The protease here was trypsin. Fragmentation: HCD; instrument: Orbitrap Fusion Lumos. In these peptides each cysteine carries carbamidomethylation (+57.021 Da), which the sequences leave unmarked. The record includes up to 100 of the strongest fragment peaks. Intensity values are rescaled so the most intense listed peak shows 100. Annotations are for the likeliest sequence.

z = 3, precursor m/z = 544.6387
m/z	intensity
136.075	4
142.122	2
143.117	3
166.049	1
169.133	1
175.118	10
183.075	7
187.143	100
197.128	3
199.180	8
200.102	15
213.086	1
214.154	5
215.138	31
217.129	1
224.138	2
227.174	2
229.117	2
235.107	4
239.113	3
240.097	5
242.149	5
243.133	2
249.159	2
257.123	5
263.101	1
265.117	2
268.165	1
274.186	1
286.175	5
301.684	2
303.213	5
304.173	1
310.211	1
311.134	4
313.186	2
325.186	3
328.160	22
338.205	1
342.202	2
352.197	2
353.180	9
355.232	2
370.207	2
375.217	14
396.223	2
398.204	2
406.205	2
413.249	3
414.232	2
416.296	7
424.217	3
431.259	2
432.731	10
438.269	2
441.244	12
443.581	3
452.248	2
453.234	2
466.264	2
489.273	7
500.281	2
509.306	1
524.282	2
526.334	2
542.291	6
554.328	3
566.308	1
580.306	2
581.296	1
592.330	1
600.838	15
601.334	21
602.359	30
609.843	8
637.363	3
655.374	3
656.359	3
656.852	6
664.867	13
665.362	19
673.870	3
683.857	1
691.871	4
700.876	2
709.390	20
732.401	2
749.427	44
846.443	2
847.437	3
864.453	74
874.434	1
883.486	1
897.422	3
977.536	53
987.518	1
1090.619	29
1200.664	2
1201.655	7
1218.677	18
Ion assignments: y1 at 175.12; a2 at 187.14; b2-H2O at 197.13; internal LI-CO at 199.18; internal AQ at 200.10; internal QL-CO at 214.15; b2 at 215.14; internal LI at 227.17; internal ID at 229.12; internal DF-CO at 235.11; internal QL at 242.15; internal EI at 243.13; internal QQ at 257.12; internal DF at 263.10; b3-H2O at 268.17; b3 at 286.18; y5(2+) at 301.68; y2 at 303.21; internal LAQ at 313.19; internal AQQ at 328.16; internal LID at 342.20; internal QLI at 355.23; internal QQL at 370.21; y6(2+) at 375.22; b4-H2O at 396.22; b4 at 414.23; y3 at 416.30; y7-NH3(2+) at 424.22; y7(2+) at 432.73; internal LAQQ at 441.24; y8(2+) at 489.27; b5-H2O at 524.28; b5 at 542.29; y10-H2O(2+) at 600.84; y10-NH3(2+) at 601.33; y5 at 602.36; y10(2+) at 609.84; b6-H2O at 637.36; b6 at 655.37; y11-H2O(2+) at 664.87; y11-NH3(2+) at 665.36; y11(2+) at 673.87; y12-NH3(2+) at 700.88; y12(2+) at 709.39; y6-NH3 at 732.40; y6 at 749.43; y7-H2O at 846.44; y7 at 864.45; b8 at 883.49; y8 at 977.54; y9 at 1090.62; y10-H2O at 1200.66; y10-NH3 at 1201.66; y10 at 1218.68
Sequence: TLAQQLIDFGEIKR
ID confidence: confident
Modifications: none | Molecular formula: C73H122N20O22 | Calculated monoisotopic mass: 1630.9043 Da | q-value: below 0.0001 | Precursor neutral mass: 1630.894 Da